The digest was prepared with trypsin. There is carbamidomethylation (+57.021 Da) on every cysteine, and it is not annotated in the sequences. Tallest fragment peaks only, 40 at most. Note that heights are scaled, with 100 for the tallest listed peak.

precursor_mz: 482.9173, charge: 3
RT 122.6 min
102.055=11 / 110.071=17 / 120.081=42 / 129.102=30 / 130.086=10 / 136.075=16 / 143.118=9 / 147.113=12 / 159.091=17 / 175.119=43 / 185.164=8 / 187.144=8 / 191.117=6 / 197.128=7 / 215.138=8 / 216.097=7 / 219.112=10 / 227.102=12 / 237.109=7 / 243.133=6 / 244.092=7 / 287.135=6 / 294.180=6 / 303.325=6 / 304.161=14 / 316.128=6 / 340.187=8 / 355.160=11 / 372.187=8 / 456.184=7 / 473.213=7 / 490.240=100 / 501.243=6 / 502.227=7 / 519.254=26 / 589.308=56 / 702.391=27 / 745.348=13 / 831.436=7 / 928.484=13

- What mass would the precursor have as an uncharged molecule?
  Using (m/z − 1.00728) × 3, the mass is 1445.730 Da.

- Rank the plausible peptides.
  NEKFPELVWER 0.99

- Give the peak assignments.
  {"immonium E": 102.055, "immonium F": 120.081, "immonium W": 159.091, "y_1": 175.119, "int(EL-CO)": 215.138, "a_2": 216.097, "int(PE)": 227.102, "y_3-NH3^2+": 237.109, "int(EL)": 243.133, "b_2": 244.092, "y_2-NH3": 287.135, "y_2": 304.161, "int(WE)": 316.128, "int(PEL)": 340.187, "b_3-NH3": 355.160, "b_3": 372.187, "y_3-NH3": 473.213, "y_3": 490.240, "b_4-H2O": 501.243, "b_4-NH3": 502.227, "b_4": 519.254, "y_4": 589.308, "y_5": 702.391, "b_6": 745.348, "y_6": 831.436, "y_7": 928.484}

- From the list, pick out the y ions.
  y1, y2, y3, y4, y5, y6 and y7.

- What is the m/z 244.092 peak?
  Peak at m/z 244.092, assigned b_2: the first 2 residues (NE), charge 1+.

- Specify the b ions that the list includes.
  b2, b3, b4 and b6.